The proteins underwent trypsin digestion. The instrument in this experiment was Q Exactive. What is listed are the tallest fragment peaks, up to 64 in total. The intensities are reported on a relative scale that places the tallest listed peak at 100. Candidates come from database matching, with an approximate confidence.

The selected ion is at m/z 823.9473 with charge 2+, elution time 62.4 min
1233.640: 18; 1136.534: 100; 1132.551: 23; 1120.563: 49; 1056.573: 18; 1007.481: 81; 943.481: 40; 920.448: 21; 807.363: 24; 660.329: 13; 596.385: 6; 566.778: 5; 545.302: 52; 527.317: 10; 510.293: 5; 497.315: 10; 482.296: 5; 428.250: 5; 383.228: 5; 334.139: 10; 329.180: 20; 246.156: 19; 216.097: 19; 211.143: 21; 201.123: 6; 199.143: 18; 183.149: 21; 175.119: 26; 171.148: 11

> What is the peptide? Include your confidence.
VVSQLLSLM[+15.9949]DGLEAR
Conf.: 99%

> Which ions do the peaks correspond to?
171.148 [a2] | 175.119 [y1] | 199.143 [b2] | 201.123 [LS internal] | 216.097 [SQ internal] | 246.156 [y2] | 329.180 [SQL internal] | 428.250 [VSQL internal] | 510.293 [b5-NH3] | 527.317 [b5] | 545.302 [y5] | 660.329 [y6] | 807.363 [y7] | 920.448 [y8] | 943.481 [y9-CH4SO] | 1007.481 [y9] | 1120.563 [y10] | 1233.640 [y11]

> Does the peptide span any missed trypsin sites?
No missed cleavages.

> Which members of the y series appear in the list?
y1, y2, y5, y6, y7, y8, y9, y10 and y11.

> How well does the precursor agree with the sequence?
The calculated m/z is 823.9427, so the error is +5.5 ppm.